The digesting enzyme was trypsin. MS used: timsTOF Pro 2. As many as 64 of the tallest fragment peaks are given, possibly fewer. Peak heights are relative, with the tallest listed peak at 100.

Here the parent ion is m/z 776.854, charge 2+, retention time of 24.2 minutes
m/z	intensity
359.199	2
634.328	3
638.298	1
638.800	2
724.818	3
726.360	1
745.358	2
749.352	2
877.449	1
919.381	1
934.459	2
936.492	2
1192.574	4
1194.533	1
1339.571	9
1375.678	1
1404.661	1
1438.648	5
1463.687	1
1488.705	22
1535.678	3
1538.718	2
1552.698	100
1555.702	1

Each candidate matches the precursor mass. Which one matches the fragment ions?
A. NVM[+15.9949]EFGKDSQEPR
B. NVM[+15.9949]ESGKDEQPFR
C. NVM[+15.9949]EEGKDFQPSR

Option C: NVM[+15.9949]EEGKDFQPSR. The matched b and y ions number 3 for A, 3 for B and 10 for C.

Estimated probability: 99%
What each peak is:
ion	m/z
prec	1552.698
y11	1339.571
y12	1438.648
y10	1192.574
y5	634.328
y3	359.199
y6	749.352
y8	934.459
b8	919.381
b10	1194.533
y7	877.449